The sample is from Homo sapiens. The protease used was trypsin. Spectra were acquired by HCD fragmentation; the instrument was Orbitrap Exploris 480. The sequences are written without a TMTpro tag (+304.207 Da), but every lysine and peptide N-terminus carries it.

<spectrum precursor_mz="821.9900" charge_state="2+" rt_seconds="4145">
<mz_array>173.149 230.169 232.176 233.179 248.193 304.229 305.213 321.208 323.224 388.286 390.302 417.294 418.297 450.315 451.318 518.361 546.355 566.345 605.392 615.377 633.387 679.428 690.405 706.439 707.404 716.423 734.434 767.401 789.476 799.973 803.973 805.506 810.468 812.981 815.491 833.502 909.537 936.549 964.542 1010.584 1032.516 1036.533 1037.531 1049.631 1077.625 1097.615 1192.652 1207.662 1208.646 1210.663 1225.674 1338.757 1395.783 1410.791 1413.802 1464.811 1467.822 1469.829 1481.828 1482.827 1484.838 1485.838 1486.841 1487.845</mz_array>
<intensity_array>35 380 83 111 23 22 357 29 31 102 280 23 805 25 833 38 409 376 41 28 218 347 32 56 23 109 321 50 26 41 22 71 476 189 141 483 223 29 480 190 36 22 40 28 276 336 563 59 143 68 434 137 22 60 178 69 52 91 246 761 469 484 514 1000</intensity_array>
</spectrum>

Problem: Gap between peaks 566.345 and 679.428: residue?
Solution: Observed 113.083, residue mass 113.084, matched to leucine or isoleucine (L/I).

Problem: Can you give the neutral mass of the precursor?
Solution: Computed: 1641.965 Da. Method: (m/z − 1.00728) × 2.

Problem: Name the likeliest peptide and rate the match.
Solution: IQSTVMLDK (99%)

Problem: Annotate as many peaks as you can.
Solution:
  305.213 whole tag
  390.302 a1
  418.297 b1
  451.318 y1
  518.361 a2
  546.355 b2
  566.345 y2
  605.392 a3
  615.377 b3-H2O
  633.387 b3
  679.428 y3
  706.439 a4
  716.423 b4-H2O
  734.434 b4
  805.506 a5
  810.468 y4
  812.981 prec-H2O 2+
  815.491 b5-H2O
  833.502 b5
  909.537 y5
  936.549 a6
  964.542 b6
  1010.584 y6
  1049.631 a7
  1077.625 b7
  1097.615 y7
  1192.652 b8
  1207.662 y8-H2O
  1208.646 y8-NH3
  1225.674 y8